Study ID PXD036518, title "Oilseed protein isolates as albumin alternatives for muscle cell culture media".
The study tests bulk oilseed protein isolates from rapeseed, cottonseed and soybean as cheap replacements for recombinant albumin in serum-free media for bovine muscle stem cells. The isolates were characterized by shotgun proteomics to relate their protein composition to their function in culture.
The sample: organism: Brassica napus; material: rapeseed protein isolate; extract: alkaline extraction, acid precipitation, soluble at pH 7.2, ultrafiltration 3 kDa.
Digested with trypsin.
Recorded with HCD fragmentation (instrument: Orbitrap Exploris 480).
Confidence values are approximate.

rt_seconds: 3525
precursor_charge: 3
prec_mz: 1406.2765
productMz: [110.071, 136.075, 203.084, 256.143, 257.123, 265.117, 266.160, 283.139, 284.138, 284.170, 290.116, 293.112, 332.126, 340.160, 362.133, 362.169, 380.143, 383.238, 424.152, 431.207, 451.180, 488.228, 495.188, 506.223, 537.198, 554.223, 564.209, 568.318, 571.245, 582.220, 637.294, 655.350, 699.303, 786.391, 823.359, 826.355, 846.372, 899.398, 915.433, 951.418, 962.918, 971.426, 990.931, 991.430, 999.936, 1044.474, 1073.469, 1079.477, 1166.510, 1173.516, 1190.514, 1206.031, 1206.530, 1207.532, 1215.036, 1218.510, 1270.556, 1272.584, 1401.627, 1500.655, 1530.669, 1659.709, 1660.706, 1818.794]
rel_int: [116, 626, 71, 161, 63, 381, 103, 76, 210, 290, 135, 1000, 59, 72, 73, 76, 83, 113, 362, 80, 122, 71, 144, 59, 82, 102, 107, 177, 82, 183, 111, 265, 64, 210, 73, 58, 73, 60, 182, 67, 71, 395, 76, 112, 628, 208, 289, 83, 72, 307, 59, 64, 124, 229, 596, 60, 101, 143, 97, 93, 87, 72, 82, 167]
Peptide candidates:
- YEMASPYTFQGEQQQPWFGPGQEEEVEEEMSGQVHK (confidence 99%)
PTMs: none
Molecular formula: C185H262N46O64S2
Theoretical neutral mass: 4215.8102 Da
Error: -0.6 ppm
Explained intensity: 86%
Cleavages seen: 22 of 35
Neutral mass: 4215.808 Da
Order not fixed by the main ion series: Y1-E2, P6-Q10, G11-Q15, P20-Q22, G32-Q33, H35-K36
Peak identities:
Imm-H: 110.071
Imm-Y: 136.075
int. MA: 203.084
int. PW-CO: 256.143
int. QQ: 257.123
a2: 265.117
y2-H2O: 266.160
int. PGQ: 283.139
int. PW: 284.138
y2: 284.170
int. MAS: 290.116
b2: 293.112
int. EMA: 332.126
int. GPGQ: 340.160
int. PYT: 362.169
y3: 383.238
b3: 424.152
int. PWF: 431.207
int. PWFG: 488.228
b4: 495.188
a5: 554.223
b5-H2O: 564.209
y5: 568.318
b5: 582.220
int. PYTFQ: 637.294
y6: 655.350
y7: 786.391
y8: 915.433
y17-NH3^2+: 962.918
y17^2+: 971.426
y18-H2O^2+: 990.931
y18-NH3^2+: 991.430
y18^2+: 999.936
y9: 1044.474
y19^2+: 1073.469
y20^2+: 1166.510
y10: 1173.516
a10: 1190.514
y21-H2O^2+: 1206.031
y21-NH3^2+: 1206.530
y21^2+: 1215.036
b10: 1218.510
y22-NH3^2+: 1270.556
y11: 1272.584
y12: 1401.627
y13: 1530.669
y14: 1659.709
y14 isotope: 1660.706